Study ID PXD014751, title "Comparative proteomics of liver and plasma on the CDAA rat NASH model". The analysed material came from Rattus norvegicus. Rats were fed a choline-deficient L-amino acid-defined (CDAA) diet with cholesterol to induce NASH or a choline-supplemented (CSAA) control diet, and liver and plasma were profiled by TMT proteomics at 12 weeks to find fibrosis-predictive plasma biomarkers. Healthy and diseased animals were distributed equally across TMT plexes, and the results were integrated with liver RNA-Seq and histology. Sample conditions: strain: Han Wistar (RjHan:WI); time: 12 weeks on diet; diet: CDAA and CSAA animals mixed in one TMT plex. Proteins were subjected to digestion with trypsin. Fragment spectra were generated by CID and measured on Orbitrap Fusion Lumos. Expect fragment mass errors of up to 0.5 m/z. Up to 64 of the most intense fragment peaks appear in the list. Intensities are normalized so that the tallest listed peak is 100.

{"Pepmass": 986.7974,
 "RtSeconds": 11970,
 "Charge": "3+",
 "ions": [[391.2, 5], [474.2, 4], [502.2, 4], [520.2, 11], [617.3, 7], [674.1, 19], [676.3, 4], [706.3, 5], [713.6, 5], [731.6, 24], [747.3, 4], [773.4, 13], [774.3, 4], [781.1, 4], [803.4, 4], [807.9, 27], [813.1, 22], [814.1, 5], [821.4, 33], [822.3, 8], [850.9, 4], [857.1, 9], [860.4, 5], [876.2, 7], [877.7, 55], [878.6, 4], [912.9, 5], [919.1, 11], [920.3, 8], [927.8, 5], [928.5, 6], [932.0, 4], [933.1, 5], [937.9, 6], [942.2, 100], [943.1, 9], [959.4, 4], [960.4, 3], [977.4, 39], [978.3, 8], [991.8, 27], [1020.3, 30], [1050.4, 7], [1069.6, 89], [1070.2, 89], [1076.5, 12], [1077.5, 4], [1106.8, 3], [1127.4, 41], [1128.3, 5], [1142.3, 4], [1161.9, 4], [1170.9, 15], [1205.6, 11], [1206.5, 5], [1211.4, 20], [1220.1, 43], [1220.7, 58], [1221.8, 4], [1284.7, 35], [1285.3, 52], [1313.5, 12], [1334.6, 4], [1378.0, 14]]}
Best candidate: (tmt)-EDMAALEK(tmt)DYEEVGVDSVEGEGE
Match confidence: 99%
PTMs: a TMT 6/10/11-plex tag on the N-terminus and a TMT 6/10/11-plex tag on K8; Formula: C119[13C]8H198N26[15N]2O50S; Error: -1.3 ppm; Explained intensity: 68%; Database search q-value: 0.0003; Measured neutral mass: 2957.370 Da; Cleavage: one end was not made by the enzyme
Peaks accounted for: 942.2 (b12++), 1069.6 (b15++), 877.7 (b11++), 1220.1 (b18++), 1127.4 (b16++), 977.4 (y10), 1284.7 (b19++), 821.4 (y8), 1020.3 (b14++), 991.8 (b13++), 731.6 (b9++), 813.1 (b10++), 1211.4 (b18-H2O++), 674.1 (b8++), 1170.9 (b17++), 1378.0 (b21++), 1076.5 (y11), 1313.5 (b20++), 1205.6 (y12), 520.2 (y5), 920.3 (y9), 822.3 (y8 iso1), 978.3 (y10 iso1), 706.3 (y7), 1206.5 (y12 iso1), 933.1 (b12-H2O++), 860.4 (b6), 391.2 (y4), 959.4 (y10-H2O), 747.3 (b5), 1077.5 (y11 iso1), 1142.3 (y19++), 803.4 (y8-H2O), 676.3 (b4), 502.2 (y5-H2O), 1334.6 (y13), 474.2 (b2), 960.4 (y10-H2O iso1)